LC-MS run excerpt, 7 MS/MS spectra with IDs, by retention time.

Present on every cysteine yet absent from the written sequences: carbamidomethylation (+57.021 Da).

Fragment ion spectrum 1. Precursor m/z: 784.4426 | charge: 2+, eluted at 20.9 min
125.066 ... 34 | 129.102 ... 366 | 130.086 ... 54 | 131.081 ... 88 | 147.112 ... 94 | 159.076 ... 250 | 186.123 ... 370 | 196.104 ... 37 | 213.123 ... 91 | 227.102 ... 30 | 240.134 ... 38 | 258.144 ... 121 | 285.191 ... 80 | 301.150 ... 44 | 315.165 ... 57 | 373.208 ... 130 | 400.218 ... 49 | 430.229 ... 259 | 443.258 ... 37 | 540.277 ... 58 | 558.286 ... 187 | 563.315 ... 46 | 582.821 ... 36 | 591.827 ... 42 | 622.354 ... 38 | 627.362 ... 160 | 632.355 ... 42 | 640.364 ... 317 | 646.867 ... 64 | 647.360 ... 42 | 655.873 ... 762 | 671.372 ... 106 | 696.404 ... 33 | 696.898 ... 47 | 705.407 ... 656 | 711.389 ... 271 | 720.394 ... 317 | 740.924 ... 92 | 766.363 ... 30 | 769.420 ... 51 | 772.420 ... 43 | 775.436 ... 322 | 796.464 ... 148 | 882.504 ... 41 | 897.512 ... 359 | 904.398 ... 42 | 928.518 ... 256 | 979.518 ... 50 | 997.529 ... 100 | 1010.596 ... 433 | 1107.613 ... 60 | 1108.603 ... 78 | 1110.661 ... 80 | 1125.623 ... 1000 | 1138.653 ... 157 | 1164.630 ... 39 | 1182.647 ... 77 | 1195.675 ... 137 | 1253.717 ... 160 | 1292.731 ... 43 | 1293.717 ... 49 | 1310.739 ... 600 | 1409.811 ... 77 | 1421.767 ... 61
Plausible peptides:
* SAVGKDLTRPLGPEK (confidence 99%)
Molecular formula: C68H118N20O22 | Precursor error: -1.5 ppm | Share of listed intensity explained: 90% | Cleavages seen: 13 of 14
Ion assignments:
125.066 ... 34 (?) | 129.102 ... 366 (y1-H2O) | 130.086 ... 54 (y1-NH3) | 131.081 ... 88 (a2) | 147.112 ... 94 (y1) | 159.076 ... 250 (b2) | 186.123 ... 370 (int(GK)) | 196.104 ... 37 (?) | 213.123 ... 91 (?) | 227.102 ... 30 (int(PE)) | 240.134 ... 38 (b3-H2O) | 258.144 ... 121 (b3) | 285.191 ... 80 (int(VGK)) | 301.150 ... 44 (int(GKD)) | 315.165 ... 57 (b4) | 373.208 ... 130 (y3) | 400.218 ... 49 (int(VGKD)) | 430.229 ... 259 (y4) | 443.258 ... 37 (b5) | 540.277 ... 58 (b6-H2O) | 558.286 ... 187 (b6) | 563.315 ... 46 (y10(2+)) | 582.821 ... 36 (?) | 591.827 ... 42 (?) | 622.354 ... 38 (y6-H2O) | 627.362 ... 160 (y11(2+)) | 632.355 ... 42 (?) | 640.364 ... 317 (y6) | 646.867 ... 64 (b13(2+)) | 647.360 ... 42 (y12-NH3(2+)) | 655.873 ... 762 (y12(2+)) | 671.372 ... 106 (b7) | 696.404 ... 33 (y13-H2O(2+)) | 696.898 ... 47 (y13-NH3(2+)) | 705.407 ... 656 (y13(2+)) | 711.389 ... 271 (b14(2+)) | 720.394 ... 317 (?) | 740.924 ... 92 (y14(2+)) | 766.363 ... 30 (?) | 769.420 ... 51 (?) | 772.420 ... 43 (b8) | 775.436 ... 322 (p-H2O(2+)) | 796.464 ... 148 (y7) | 882.504 ... 41 (?) | 897.512 ... 359 (y8) | 904.398 ... 42 (?) | 928.518 ... 256 (b9) | 979.518 ... 50 (?) | 997.529 ... 100 (?) | 1010.596 ... 433 (y9) | 1107.613 ... 60 (y10-H2O) | 1108.603 ... 78 (y10-NH3) | 1110.661 ... 80 (a11) | 1125.623 ... 1000 (y10) | 1138.653 ... 157 (b11) | 1164.630 ... 39 (?) | 1182.647 ... 77 (?) | 1195.675 ... 137 (b12) | 1253.717 ... 160 (y11) | 1292.731 ... 43 (b13) | 1293.717 ... 49 (y12-NH3) | 1310.739 ... 600 (y12) | 1409.811 ... 77 (y13) | 1421.767 ... 61 (b14)

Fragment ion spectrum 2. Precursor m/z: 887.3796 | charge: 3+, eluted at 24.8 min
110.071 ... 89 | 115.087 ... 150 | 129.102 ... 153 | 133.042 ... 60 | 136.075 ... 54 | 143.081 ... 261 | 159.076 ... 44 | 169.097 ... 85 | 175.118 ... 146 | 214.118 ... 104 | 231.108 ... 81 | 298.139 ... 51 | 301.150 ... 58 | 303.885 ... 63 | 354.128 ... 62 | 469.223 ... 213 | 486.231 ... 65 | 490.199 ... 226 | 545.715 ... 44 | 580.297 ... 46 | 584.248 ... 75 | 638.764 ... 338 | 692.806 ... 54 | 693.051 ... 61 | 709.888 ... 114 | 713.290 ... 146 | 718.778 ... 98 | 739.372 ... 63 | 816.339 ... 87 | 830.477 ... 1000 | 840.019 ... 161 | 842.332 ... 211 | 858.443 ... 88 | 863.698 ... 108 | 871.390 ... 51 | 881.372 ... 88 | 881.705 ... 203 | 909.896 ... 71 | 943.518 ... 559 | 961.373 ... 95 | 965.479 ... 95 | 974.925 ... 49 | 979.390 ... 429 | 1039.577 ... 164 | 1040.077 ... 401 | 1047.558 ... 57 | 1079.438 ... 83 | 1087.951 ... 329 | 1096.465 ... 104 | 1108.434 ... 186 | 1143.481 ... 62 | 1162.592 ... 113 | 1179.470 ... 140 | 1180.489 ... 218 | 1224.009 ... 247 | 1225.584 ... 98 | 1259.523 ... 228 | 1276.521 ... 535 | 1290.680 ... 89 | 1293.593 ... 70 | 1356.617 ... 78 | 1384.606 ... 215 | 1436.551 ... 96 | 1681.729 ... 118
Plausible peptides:
* AAASGQPRPEMQCPAEHEEDMYR (confidence 99%)
Molecular formula: C108H166N34O39S3 | Precursor error: -1.6 ppm | Share of listed intensity explained: 65% | Cleavages seen: 17 of 22
Ion assignments:
110.071 ... 89 (Imm-H) | 115.087 ... 150 (a2) | 129.102 ... 153 (?) | 133.042 ... 60 (Imm-C(cam)) | 136.075 ... 54 (Imm-Y) | 143.081 ... 261 (b2) | 159.076 ... 44 (int(AS)) | 169.097 ... 85 (int(PA)) | 175.118 ... 146 (y1) | 214.118 ... 104 (b3) | 231.108 ... 81 (?) | 298.139 ... 51 (int(PAE)) | 301.150 ... 58 (b4) | 303.885 ... 63 (?) | 354.128 ... 62 (?) | 469.223 ... 213 (y3) | 486.231 ... 65 (b6) | 490.199 ... 226 (y7(2+)) | 545.715 ... 44 (y8-H2O(2+)) | 580.297 ... 46 (?) | 584.248 ... 75 (y4) | 638.764 ... 338 (y10(2+)) | 692.806 ... 54 (b13(2+)) | 693.051 ... 61 (?) | 709.888 ... 114 (?) | 713.290 ... 146 (y5) | 718.778 ... 98 (y11(2+)) | 739.372 ... 63 (?) | 816.339 ... 87 (y20(3+)) | 830.477 ... 1000 (?) | 840.019 ... 161 (y21(3+)) | 842.332 ... 211 (y6) | 858.443 ... 88 (?) | 863.698 ... 108 (y22(3+)) | 871.390 ... 51 (?) | 881.372 ... 88 (p-H2O(3+)) | 881.705 ... 203 (p-NH3(3+)) | 909.896 ... 71 (b17(2+)) | 943.518 ... 559 (?) | 961.373 ... 95 (y15(2+)) | 965.479 ... 95 (b10) | 974.925 ... 49 (?) | 979.390 ... 429 (y7) | 1039.577 ... 164 (?) | 1040.077 ... 401 (?) | 1047.558 ... 57 (?) | 1079.438 ... 83 (y17-NH3(2+)) | 1087.951 ... 329 (y17(2+)) | 1096.465 ... 104 (b20(2+)) | 1108.434 ... 186 (y8) | 1143.481 ... 62 (?) | 1162.592 ... 113 (?) | 1179.470 ... 140 (y9) | 1180.489 ... 218 (y19(2+)) | 1224.009 ... 247 (y20(2+)) | 1225.584 ... 98 (?) | 1259.523 ... 228 (y21(2+)) | 1276.521 ... 535 (y10) | 1290.680 ... 89 (?) | 1293.593 ... 70 (?) | 1356.617 ... 78 (a13) | 1384.606 ... 215 (b13) | 1436.551 ... 96 (y11) | 1681.729 ... 118 (b16)

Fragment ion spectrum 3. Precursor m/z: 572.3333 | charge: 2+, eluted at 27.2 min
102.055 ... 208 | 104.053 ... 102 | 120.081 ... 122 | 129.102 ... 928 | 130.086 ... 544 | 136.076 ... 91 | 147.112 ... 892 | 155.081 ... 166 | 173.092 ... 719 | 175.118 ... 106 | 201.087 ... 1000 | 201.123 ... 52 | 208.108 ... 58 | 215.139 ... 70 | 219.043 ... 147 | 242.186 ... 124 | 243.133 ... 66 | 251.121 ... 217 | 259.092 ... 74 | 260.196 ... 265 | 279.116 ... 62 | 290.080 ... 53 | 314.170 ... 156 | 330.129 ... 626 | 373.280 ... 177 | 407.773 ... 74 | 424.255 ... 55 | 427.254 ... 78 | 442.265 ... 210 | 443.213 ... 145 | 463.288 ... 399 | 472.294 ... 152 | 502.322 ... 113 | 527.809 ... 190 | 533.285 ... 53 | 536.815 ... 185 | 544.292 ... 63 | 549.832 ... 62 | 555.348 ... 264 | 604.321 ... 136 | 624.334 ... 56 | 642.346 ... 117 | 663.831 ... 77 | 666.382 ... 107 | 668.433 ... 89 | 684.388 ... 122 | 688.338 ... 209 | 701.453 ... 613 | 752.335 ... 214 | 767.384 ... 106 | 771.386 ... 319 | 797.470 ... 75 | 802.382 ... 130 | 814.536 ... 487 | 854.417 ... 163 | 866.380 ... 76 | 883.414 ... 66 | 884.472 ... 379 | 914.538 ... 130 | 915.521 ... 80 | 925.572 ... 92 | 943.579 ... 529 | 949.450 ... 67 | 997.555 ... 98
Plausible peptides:
* AEELKAELLK (confidence 99%)
Molecular formula: C51H90N12O17 | Precursor error: -2.3 ppm | Share of listed intensity explained: 76% | Cleavages seen: 8 of 9
Ion assignments:
102.055 ... 208 (Imm-E) | 104.053 ... 102 (?) | 120.081 ... 122 (?) | 129.102 ... 928 (y1-H2O) | 130.086 ... 544 (y1-NH3) | 136.076 ... 91 (?) | 147.112 ... 892 (y1) | 155.081 ... 166 (?) | 173.092 ... 719 (a2) | 175.118 ... 106 (?) | 201.087 ... 1000 (b2) | 201.123 ... 52 (?) | 208.108 ... 58 (?) | 215.139 ... 70 (int(EL-CO)) | 219.043 ... 147 (?) | 242.186 ... 124 (y2-H2O) | 243.133 ... 66 (int(EL)) | 251.121 ... 217 (?) | 259.092 ... 74 (int(EE)) | 260.196 ... 265 (y2) | 279.116 ... 62 (?) | 290.080 ... 53 (?) | 314.170 ... 156 (int(AEL)) | 330.129 ... 626 (b3) | 373.280 ... 177 (y3) | 407.773 ... 74 (y7(2+)) | 424.255 ... 55 (?) | 427.254 ... 78 (int(AELL)) | 442.265 ... 210 (int(ELKA)) | 443.213 ... 145 (b4) | 463.288 ... 399 (y8-H2O(2+)) | 472.294 ... 152 (y8(2+)) | 502.322 ... 113 (y4) | 527.809 ... 190 (y9-H2O(2+)) | 533.285 ... 53 (?) | 536.815 ... 185 (y9(2+)) | 544.292 ... 63 (?) | 549.832 ... 62 (?) | 555.348 ... 264 (y5-H2O) | 604.321 ... 136 (?) | 624.334 ... 56 (b6-H2O) | 642.346 ... 117 (b6) | 663.831 ... 77 (?) | 666.382 ... 107 (?) | 668.433 ... 89 (?) | 684.388 ... 122 (?) | 688.338 ... 209 (?) | 701.453 ... 613 (y6) | 752.335 ... 214 (?) | 767.384 ... 106 (?) | 771.386 ... 319 (b7) | 797.470 ... 75 (?) | 802.382 ... 130 (?) | 814.536 ... 487 (y7) | 854.417 ... 163 (?) | 866.380 ... 76 (?) | 883.414 ... 66 (?) | 884.472 ... 379 (b8) | 914.538 ... 130 (?) | 915.521 ... 80 (?) | 925.572 ... 92 (y8-H2O) | 943.579 ... 529 (y8) | 949.450 ... 67 (?) | 997.555 ... 98 (b9)

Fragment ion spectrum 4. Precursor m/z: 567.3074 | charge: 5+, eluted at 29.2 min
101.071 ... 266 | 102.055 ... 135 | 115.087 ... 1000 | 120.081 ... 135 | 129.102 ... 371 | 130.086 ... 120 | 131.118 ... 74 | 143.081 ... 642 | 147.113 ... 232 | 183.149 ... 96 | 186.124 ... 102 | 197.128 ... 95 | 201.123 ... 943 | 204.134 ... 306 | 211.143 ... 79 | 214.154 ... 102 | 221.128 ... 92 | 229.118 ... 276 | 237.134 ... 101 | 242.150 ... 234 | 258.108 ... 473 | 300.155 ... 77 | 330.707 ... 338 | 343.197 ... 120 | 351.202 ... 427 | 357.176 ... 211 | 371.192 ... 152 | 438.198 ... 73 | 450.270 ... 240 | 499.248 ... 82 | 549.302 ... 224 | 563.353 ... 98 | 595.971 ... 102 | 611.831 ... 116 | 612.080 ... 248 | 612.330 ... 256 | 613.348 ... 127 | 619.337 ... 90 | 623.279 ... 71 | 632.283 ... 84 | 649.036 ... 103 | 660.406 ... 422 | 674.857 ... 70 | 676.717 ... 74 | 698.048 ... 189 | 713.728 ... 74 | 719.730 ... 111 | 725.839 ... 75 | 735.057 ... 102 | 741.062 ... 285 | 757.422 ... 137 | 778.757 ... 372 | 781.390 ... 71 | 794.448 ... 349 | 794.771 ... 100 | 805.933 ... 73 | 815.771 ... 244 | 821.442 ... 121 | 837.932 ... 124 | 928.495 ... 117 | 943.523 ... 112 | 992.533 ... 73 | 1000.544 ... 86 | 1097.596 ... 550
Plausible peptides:
* AADLQLEM(ox)TQKPHKKPGPGEPLVFGK (confidence 99%)
Molecular formula: C127H206N34O37S | Precursor error: +0.1 ppm | Share of listed intensity explained: 81% | Cleavages seen: 18 of 25
Ion assignments:
101.071 ... 266 (Imm-Q) | 102.055 ... 135 (Imm-E) | 115.087 ... 1000 (a2) | 120.081 ... 135 (Imm-F) | 129.102 ... 371 (y1-H2O) | 130.086 ... 120 (y1-NH3) | 131.118 ... 74 (?) | 143.081 ... 642 (b2) | 147.113 ... 232 (y1) | 183.149 ... 96 (int(PL-CO)) | 186.124 ... 102 (y2-H2O) | 197.128 ... 95 (?) | 201.123 ... 943 (int(DL-CO)) | 204.134 ... 306 (y2) | 211.143 ... 79 (int(PL)) | 214.154 ... 102 (int(LQ-CO)) | 221.128 ... 92 (?) | 229.118 ... 276 (int(DL)) | 237.134 ... 101 (?) | 242.150 ... 234 (int(LQ)) | 258.108 ... 473 (b3) | 300.155 ... 77 (int(ADL)) | 330.707 ... 338 (y6(2+)) | 343.197 ... 120 (a4) | 351.202 ... 427 (y3) | 357.176 ... 211 (int(DLQ)) | 371.192 ... 152 (b4) | 438.198 ... 73 (int(PGPGE)) | 450.270 ... 240 (y4) | 499.248 ... 82 (b5) | 549.302 ... 224 (y11(2+)) | 563.353 ... 98 (y5) | 595.971 ... 102 (?) | 611.831 ... 116 (?) | 612.080 ... 248 (?) | 612.330 ... 256 (b6) | 613.348 ... 127 (y12(2+)) | 619.337 ... 90 (?) | 623.279 ... 71 (?) | 632.283 ... 84 (?) | 649.036 ... 103 (y18(3+)) | 660.406 ... 422 (y6) | 674.857 ... 70 (?) | 676.717 ... 74 (?) | 698.048 ... 189 (y19(3+)) | 713.728 ... 74 (?) | 719.730 ... 111 (?) | 725.839 ... 75 (?) | 735.057 ... 102 (?) | 741.062 ... 285 (y20(3+)) | 757.422 ... 137 (?) | 778.757 ... 372 (y21(3+)) | 781.390 ... 71 (?) | 794.448 ... 349 (y15(2+)) | 794.771 ... 100 (?) | 805.933 ... 73 (?) | 815.771 ... 244 (?) | 821.442 ... 121 (y22(3+)) | 837.932 ... 124 (?) | 928.495 ... 117 (?) | 943.523 ... 112 (y9) | 992.533 ... 73 (?) | 1000.544 ... 86 (y10) | 1097.596 ... 550 (y11)

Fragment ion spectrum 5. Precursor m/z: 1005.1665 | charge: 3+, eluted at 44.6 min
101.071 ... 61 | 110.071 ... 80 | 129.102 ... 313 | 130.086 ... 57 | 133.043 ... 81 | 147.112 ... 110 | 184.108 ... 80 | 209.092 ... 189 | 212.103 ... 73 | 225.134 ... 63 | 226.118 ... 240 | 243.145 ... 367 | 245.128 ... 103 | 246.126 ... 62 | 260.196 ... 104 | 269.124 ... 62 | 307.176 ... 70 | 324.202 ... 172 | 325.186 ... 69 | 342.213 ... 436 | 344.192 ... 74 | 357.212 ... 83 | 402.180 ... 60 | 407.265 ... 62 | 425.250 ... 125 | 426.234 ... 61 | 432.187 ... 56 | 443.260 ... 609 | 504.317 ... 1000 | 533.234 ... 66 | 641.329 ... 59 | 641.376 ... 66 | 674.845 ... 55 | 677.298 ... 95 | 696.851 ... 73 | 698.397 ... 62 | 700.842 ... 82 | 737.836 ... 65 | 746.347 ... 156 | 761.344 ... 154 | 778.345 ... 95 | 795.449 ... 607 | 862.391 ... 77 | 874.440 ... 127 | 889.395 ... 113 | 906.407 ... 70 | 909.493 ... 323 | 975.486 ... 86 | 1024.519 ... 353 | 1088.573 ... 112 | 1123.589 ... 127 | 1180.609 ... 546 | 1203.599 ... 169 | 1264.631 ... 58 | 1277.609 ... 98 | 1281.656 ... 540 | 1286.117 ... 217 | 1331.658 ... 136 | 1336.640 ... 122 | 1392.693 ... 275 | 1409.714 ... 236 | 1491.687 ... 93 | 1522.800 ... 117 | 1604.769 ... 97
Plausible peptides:
* NKVTPNGYTLDQCIQTGVDNPGHPFIK (confidence 99%)
Molecular formula: C132H205N37O42S | Precursor error: +0.4 ppm | Share of listed intensity explained: 89% | Cleavages seen: 22 of 26
Ion assignments:
101.071 ... 61 (Imm-Q) | 110.071 ... 80 (Imm-H) | 129.102 ... 313 (y1-H2O) | 130.086 ... 57 (y1-NH3) | 133.043 ... 81 (Imm-C(cam)) | 147.112 ... 110 (y1) | 184.108 ... 80 (int(PN-CO)) | 209.092 ... 189 (?) | 212.103 ... 73 (int(PN)) | 225.134 ... 63 (b2-H2O) | 226.118 ... 240 (b2-NH3) | 243.145 ... 367 (b2) | 245.128 ... 103 (int(PF)) | 246.126 ... 62 (?) | 260.196 ... 104 (y2) | 269.124 ... 62 (int(PNG)) | 307.176 ... 70 (?) | 324.202 ... 172 (b3-H2O) | 325.186 ... 69 (b3-NH3) | 342.213 ... 436 (b3) | 344.192 ... 74 (?) | 357.212 ... 83 (?) | 402.180 ... 60 (int(QCI)) | 407.265 ... 62 (y3) | 425.250 ... 125 (b4-H2O) | 426.234 ... 61 (b4-NH3) | 432.187 ... 56 (int(PNGY)) | 443.260 ... 609 (b4) | 504.317 ... 1000 (y4) | 533.234 ... 66 (int(PNGYT)) | 641.329 ... 59 (y12(2+)) | 641.376 ... 66 (y5) | 674.845 ... 55 (?) | 677.298 ... 95 (?) | 696.851 ... 73 (y13-NH3(2+)) | 698.397 ... 62 (y6) | 700.842 ... 82 (?) | 737.836 ... 65 (b13-NH3(2+)) | 746.347 ... 156 (b13(2+)) | 761.344 ... 154 (?) | 778.345 ... 95 (?) | 795.449 ... 607 (y7) | 862.391 ... 77 (?) | 874.440 ... 127 (b8) | 889.395 ... 113 (?) | 906.407 ... 70 (?) | 909.493 ... 323 (y8) | 975.486 ... 86 (b9) | 1024.519 ... 353 (y9) | 1088.573 ... 112 (b10) | 1123.589 ... 127 (y10) | 1180.609 ... 546 (y11) | 1203.599 ... 169 (b11) | 1264.631 ... 58 (y12-NH3) | 1277.609 ... 98 (y23-NH3(2+)) | 1281.656 ... 540 (y12) | 1286.117 ... 217 (y23(2+)) | 1331.658 ... 136 (b12) | 1336.640 ... 122 (y24(2+)) | 1392.693 ... 275 (y13-NH3) | 1409.714 ... 236 (y13) | 1491.687 ... 93 (b13) | 1522.800 ... 117 (y14) | 1604.769 ... 97 (b14)

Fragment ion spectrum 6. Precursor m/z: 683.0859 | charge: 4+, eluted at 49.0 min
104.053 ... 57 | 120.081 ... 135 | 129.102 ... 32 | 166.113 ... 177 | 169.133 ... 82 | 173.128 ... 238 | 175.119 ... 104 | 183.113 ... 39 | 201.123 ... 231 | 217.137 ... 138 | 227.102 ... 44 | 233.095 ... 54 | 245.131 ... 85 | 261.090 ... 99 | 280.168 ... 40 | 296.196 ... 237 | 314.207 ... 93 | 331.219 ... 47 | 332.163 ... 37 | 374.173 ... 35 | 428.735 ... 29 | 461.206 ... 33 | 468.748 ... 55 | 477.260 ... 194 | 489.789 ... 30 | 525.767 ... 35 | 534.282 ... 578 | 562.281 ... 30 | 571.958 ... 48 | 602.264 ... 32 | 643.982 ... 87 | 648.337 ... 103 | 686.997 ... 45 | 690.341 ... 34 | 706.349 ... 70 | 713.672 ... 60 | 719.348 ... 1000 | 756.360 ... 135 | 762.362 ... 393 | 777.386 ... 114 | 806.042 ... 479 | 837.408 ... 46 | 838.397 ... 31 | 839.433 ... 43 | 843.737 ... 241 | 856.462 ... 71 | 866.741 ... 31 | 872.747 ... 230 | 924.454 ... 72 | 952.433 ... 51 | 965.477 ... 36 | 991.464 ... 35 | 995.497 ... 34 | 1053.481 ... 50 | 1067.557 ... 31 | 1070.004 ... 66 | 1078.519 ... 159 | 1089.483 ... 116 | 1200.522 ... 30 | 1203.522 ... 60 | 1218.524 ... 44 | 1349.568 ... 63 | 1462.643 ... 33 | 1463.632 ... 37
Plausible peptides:
* LSLMEPESEFRDIDNPPAEVERR (confidence 99%)
Molecular formula: C116H185N33O41S | Precursor error: +0.7 ppm | Share of listed intensity explained: 81% | Cleavages seen: 15 of 22
Ion assignments:
104.053 ... 57 (Imm-M) | 120.081 ... 135 (Imm-F) | 129.102 ... 32 (?) | 166.113 ... 177 (y2(2+)) | 169.133 ... 82 (?) | 173.128 ... 238 (a2) | 175.119 ... 104 (y1) | 183.113 ... 39 (b2-H2O) | 201.123 ... 231 (b2) | 217.137 ... 138 (int(LM-CO)) | 227.102 ... 44 (int(EP)) | 233.095 ... 54 (int(ME-CO)) | 245.131 ... 85 (int(LM)) | 261.090 ... 99 (int(ME)) | 280.168 ... 40 (y4(2+)) | 296.196 ... 237 (b3-H2O) | 314.207 ... 93 (b3) | 331.219 ... 47 (y2) | 332.163 ... 37 (int(SLM)) | 374.173 ... 35 (int(LME)) | 428.735 ... 29 (y7(2+)) | 461.206 ... 33 (int(SLME)) | 468.748 ... 55 (y8-NH3(2+)) | 477.260 ... 194 (y8(2+)) | 489.789 ... 30 (?) | 525.767 ... 35 (y9-NH3(2+)) | 534.282 ... 578 (y9(2+)) | 562.281 ... 30 (?) | 571.958 ... 48 (y14(3+)) | 602.264 ... 32 (?) | 643.982 ... 87 (y16(3+)) | 648.337 ... 103 (y11(2+)) | 686.997 ... 45 (y17(3+)) | 690.341 ... 34 (?) | 706.349 ... 70 (?) | 713.672 ... 60 (?) | 719.348 ... 1000 (y18(3+)) | 756.360 ... 135 (?) | 762.362 ... 393 (y19(3+)) | 777.386 ... 114 (?) | 806.042 ... 479 (y20(3+)) | 837.408 ... 46 (?) | 838.397 ... 31 (?) | 839.433 ... 43 (y7-NH3) | 843.737 ... 241 (y21(3+)) | 856.462 ... 71 (y7) | 866.741 ... 31 (?) | 872.747 ... 230 (y22(3+)) | 924.454 ... 72 (?) | 952.433 ... 51 (?) | 965.477 ... 36 (y16(2+)) | 991.464 ... 35 (?) | 995.497 ... 34 (?) | 1053.481 ... 50 (?) | 1067.557 ... 31 (y9) | 1070.004 ... 66 (y18-NH3(2+)) | 1078.519 ... 159 (y18(2+)) | 1089.483 ... 116 (?) | 1200.522 ... 30 (?) | 1203.522 ... 60 (?) | 1218.524 ... 44 (?) | 1349.568 ... 63 (?) | 1462.643 ... 33 (?) | 1463.632 ... 37 (?)

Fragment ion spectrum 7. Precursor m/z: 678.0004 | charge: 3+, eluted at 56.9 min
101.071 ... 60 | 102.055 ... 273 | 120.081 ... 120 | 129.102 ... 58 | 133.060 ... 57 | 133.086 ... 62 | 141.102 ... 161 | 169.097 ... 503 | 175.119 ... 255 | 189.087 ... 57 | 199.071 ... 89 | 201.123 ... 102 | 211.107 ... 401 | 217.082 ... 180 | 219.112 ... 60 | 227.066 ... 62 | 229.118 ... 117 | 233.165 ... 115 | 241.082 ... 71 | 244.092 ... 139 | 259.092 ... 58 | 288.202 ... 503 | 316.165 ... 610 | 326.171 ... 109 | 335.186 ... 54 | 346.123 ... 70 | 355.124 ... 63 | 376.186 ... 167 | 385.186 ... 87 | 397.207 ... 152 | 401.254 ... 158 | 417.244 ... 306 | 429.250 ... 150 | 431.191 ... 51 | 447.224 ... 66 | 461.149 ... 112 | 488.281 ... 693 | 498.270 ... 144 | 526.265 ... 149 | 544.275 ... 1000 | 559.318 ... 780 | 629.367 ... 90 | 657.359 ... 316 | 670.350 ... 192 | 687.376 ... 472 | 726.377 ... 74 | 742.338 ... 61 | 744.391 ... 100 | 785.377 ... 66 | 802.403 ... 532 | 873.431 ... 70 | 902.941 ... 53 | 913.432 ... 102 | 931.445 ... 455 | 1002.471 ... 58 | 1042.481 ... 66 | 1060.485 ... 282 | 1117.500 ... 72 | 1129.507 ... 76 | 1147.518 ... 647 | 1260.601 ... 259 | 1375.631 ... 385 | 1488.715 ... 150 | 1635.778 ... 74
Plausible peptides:
* (ac)-SVPAFIDISEEDQAAELR (confidence 99%)
Molecular formula: C88H138N22O33 | Precursor error: -0.1 ppm | Share of listed intensity explained: 90% | Cleavages seen: 16 of 17
Ion assignments:
101.071 ... 60 (Imm-Q) | 102.055 ... 273 (a1) | 120.081 ... 120 (Imm-F) | 129.102 ... 58 (?) | 133.060 ... 57 (?) | 133.086 ... 62 (?) | 141.102 ... 161 (int(PA-CO)) | 169.097 ... 503 (int(PA)) | 175.119 ... 255 (y1) | 189.087 ... 57 (int(SE-CO)) | 199.071 ... 89 (int(SE-H2O)) | 201.123 ... 102 (a2) | 211.107 ... 401 (b2-H2O) | 217.082 ... 180 (int(SE)) | 219.112 ... 60 (int(AF)) | 227.066 ... 62 (?) | 229.118 ... 117 (b2) | 233.165 ... 115 (?) | 241.082 ... 71 (int(EE-H2O)) | 244.092 ... 139 (int(DQ)) | 259.092 ... 58 (int(EE)) | 288.202 ... 503 (y2) | 316.165 ... 610 (int(PAF)) | 326.171 ... 109 (b3) | 335.186 ... 54 (y6-H2O(2+)) | 346.123 ... 70 (int(SEE)) | 355.124 ... 63 (?) | 376.186 ... 167 (int(FID)) | 385.186 ... 87 (?) | 397.207 ... 152 (b4) | 401.254 ... 158 (?) | 417.244 ... 306 (y3) | 429.250 ... 150 (int(PAFI)) | 431.191 ... 51 (?) | 447.224 ... 66 (int(AFID)) | 461.149 ... 112 (int(SEED)) | 488.281 ... 693 (y4) | 498.270 ... 144 (?) | 526.265 ... 149 (b5-H2O) | 544.275 ... 1000 (b5) | 559.318 ... 780 (y5) | 629.367 ... 90 (a6) | 657.359 ... 316 (b6) | 670.350 ... 192 (y6-NH3) | 687.376 ... 472 (y6) | 726.377 ... 74 (?) | 742.338 ... 61 (?) | 744.391 ... 100 (?) | 785.377 ... 66 (y7-NH3) | 802.403 ... 532 (y7) | 873.431 ... 70 (?) | 902.941 ... 53 (?) | 913.432 ... 102 (y8-H2O) | 931.445 ... 455 (y8) | 1002.471 ... 58 (?) | 1042.481 ... 66 (y9-H2O) | 1060.485 ... 282 (y9) | 1117.500 ... 72 (?) | 1129.507 ... 76 (y10-H2O) | 1147.518 ... 647 (y10) | 1260.601 ... 259 (y11) | 1375.631 ... 385 (y12) | 1488.715 ... 150 (y13) | 1635.778 ... 74 (y14)

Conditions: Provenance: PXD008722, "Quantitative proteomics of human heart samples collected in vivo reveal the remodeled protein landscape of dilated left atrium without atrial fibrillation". The sample material stems from Homo sapiens. Experimental condition: material: right atrium biopsy; clinical group: mitral valve regurgitation; fraction: 12. Peptides were produced with trypsin as the protease. The instrument in this experiment was Q Exactive; ions were fragmented by HCD.